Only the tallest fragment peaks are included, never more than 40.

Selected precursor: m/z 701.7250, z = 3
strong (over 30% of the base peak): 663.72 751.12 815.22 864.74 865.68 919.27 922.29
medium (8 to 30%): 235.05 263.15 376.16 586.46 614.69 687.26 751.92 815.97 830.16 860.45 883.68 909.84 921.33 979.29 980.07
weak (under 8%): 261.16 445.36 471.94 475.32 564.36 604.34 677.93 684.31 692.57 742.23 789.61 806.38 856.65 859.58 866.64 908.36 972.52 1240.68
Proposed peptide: DFIVKPFQADRVLEAINK
Certainty: 99%
Other possibilities: nothing close
Modifications: none | Explained intensity: 67% | Backbone bonds with an ion: 10 of 17 | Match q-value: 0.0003 | Organism: Bacillus subtilis | Observed mass: 2102.153 Da | Residues the ladder does not order: P6-D10, R11-V12, L13-E14, A15-I16
Matched peaks: 235.05 is a2; 261.16 is y2; 263.15 is b2; 376.16 is b3; 445.36 is y4; 471.94 is y8(2+); 475.32 is b4; 586.46 is b5-17; 614.69 is y16(3+); 663.72 is y17(3+); 687.26 is y6; 751.12 is y13(2+); 815.22 is y14(2+); 830.16 is b14(2+); 864.74 is y15(2+); 921.33 is y16(2+); 922.29 is b16(2+); 979.29 is b17(2+)

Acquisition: The sample was taken from Bacillus subtilis subsp. subtilis str. 168. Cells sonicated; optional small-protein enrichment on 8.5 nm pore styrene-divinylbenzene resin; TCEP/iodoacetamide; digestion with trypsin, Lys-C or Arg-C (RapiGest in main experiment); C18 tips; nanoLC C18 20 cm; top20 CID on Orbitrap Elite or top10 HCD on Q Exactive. Experimental condition: strain: 168 trp+; material: cells; extract: Lys-C digest; method: LTQ Orbitrap Elite, CID. The proteins were cleaved with trypsin. Fragmentation was done with CID. Fragment masses are of low resolution, good to about 0.5 m/z.